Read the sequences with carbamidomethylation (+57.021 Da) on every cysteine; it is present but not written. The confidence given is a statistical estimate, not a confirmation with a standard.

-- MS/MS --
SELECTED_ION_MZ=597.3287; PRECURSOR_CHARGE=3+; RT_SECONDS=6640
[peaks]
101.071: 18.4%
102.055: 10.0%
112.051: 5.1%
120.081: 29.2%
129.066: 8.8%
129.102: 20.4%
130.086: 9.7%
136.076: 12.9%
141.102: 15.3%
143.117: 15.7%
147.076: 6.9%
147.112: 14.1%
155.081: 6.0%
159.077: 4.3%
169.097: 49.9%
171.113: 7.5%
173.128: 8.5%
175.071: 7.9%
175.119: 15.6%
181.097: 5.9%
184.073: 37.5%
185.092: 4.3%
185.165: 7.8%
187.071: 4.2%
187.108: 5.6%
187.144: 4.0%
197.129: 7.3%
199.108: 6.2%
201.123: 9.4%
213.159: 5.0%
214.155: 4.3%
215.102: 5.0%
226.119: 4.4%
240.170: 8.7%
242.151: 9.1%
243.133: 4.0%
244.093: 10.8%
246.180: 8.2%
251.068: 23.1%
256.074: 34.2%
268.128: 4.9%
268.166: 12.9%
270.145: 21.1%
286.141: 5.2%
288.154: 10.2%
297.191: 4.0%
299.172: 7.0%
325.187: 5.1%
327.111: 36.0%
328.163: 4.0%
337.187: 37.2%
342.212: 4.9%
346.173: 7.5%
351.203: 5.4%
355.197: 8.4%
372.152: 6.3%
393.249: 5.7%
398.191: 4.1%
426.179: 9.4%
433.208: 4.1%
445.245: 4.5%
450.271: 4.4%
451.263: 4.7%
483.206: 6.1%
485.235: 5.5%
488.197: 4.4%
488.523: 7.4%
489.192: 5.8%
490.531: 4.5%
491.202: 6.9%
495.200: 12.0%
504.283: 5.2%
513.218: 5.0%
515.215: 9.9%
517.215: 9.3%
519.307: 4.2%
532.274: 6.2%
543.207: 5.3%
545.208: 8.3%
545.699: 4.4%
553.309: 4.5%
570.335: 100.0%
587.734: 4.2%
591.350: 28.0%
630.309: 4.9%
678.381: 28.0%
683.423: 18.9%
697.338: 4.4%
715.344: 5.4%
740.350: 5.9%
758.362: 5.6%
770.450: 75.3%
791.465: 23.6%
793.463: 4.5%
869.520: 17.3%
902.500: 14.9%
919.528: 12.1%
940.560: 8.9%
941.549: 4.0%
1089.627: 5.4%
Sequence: SSIVDAGAGIQLSPTFVK
Probability correct: 99%
Mods: none
Formula: C80H132N20O26
Share of listed intensity explained: 29%
Bond coverage: 12 of 17
From protein: Glyceraldehyde-3-phosphate dehydrogenase (D9Q98_003524, A0A9D4TSS6)
Location: 346-363
Taxon: Chlorella vulgaris
Residues the ladder does not order: V4-G7, P14-T15
Peaks accounted for: 147.112 (y1) | 246.180 (y2) | 393.249 (y3) | 197.129 (y3^2) | 591.350 (y5) | 678.381 (y6) | 791.465 (y7) | 919.528 (y8) | 1089.627 (y10) | 175.071 (b2) | 288.154 (b3) | 630.309 (b7) | 758.362 (b9) | 129.102 (y1-H2O) | 130.086 (y1-NH3) | 902.500 (y8-NH3) | 451.263 (y8-H2O^2) | 270.145 (b3-H2O) | 740.350 (b9-H2O) | 147.076 (a2) | 242.151 (int AGI) | 244.093 (int DAG) | 286.141 (int VDA) | 299.172 (int GIQ) | 328.163 (int PTF-H2O) | 346.173 (int PTF) | 433.208 (int SPTF) | 445.245 (int PTFV) | 101.071 (immonium Q) | 120.081 (immonium F)

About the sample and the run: Species sampled: Chlorella vulgaris. Experimental condition: material: whole cells; treatment: spark discharge; extract: pellet; time: directly processed. Digestion enzyme: trypsin. Instrument = Q Exactive; fragmentation = HCD.